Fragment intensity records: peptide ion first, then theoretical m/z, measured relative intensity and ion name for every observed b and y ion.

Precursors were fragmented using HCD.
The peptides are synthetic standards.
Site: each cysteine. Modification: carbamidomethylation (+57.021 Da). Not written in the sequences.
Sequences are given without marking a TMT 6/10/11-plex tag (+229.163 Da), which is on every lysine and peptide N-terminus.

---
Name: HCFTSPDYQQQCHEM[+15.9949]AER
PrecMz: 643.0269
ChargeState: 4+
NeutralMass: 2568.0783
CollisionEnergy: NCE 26
mz_array: [175.1190,264.1335,337.6677,367.2291,388.1916,431.7076,499.2066,522.2341,527.2598,537.7474,569.8998,598.9105,602.7453,619.2791,666.7746,674.3282,683.3084,748.3063,775.3759,788.3356,805.8198,854.3461,862.4079,897.8621,948.3662,1076.4248]
intensity_array: [5,14,24,10,25,24,3,2,13,11,72,18,4,2,7,9,2,20,11,3,13,100,22,38,26,4]
annotation: ["y1","b2^2","b3^2","b1","b4^2","b5^2","y11^3","y4","b2","b7^2","y13^3","y14^3","y9^2","b8^2","y10^2","b3","b9^2","y11^2","b4","y6","y12^2","y13^2","b5","y14^2","y7","y8"]

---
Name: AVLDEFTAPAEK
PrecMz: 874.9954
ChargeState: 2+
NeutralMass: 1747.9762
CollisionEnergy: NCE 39
mz_array: [301.2073,376.2757,400.2757,505.3183,513.3598,576.3555,628.3867,673.4082,744.4453,757.4293,845.4930,904.4977,992.5614,1005.5454,1076.5825,1121.6040,1236.6310,1244.6724,1349.7150,1373.7150,1448.7834]
intensity_array: [71,44,62,19,24,6,69,100,26,34,16,20,9,19,15,10,6,2,5,1,2]
annotation: ["b1","y1","b2","y2","b3","y3","b4","y4","y5","b5","y6","b6","y7","b7","b8","y8","y9","b10","y10","b11","y11"]

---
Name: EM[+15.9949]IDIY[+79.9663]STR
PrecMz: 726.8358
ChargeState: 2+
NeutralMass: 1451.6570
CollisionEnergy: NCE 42
mz_array: [175.1190,276.1666,359.2128,363.1987,506.2482,606.2283,619.3323,719.3124,734.3592,834.3394,847.4433,947.4234,1177.5050]
intensity_array: [100,26,84,18,14,12,5,95,22,13,7,11,2]
annotation: ["y1","y2","b1","y3","b2","y4","b3","y5","b4","y6","b5","y7","b7"]

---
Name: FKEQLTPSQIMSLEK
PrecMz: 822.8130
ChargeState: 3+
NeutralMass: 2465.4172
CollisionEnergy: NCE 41
mz_array: [367.7519,376.2757,377.2386,432.2732,496.3025,505.3183,552.8445,603.3683,618.4024,651.8947,695.4108,705.4344,734.4965,759.4401,802.4500,815.9821,836.4749,863.5391,949.5590,991.5977,1104.6818,1164.6495,1205.7294,1261.7024,1362.7500,1389.8142]
intensity_array: [6,86,11,43,100,51,49,50,28,3,16,59,10,15,4,3,51,18,17,28,15,3,12,8,3,2]
annotation: ["b2^2","y1","b1","b3^2","b4^2","y2","b5^2","b6^2","y3","b7^2","b8^2","y4","b2","b9^2","y12^2","b10^2","y5","b3","y6","b4","b5","y8","b6","y9","y10","b8"]

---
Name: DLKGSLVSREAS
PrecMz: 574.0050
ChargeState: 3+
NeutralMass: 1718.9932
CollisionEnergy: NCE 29
mz_array: [106.0499,177.0870,345.1971,408.2732,436.7839,458.2812,480.2999,536.8420,549.2627,586.3762,629.8922,631.8669,648.3311,688.4089,761.4152,905.4687]
intensity_array: [16,15,67,26,15,13,29,67,12,100,20,15,10,77,8,9]
annotation: ["y1","y2","b1","b3^2","b4^2","b2","b5^2","b6^2","y5","b7^2","b8^2","y10^2","y6","y11^2","y7","y9"]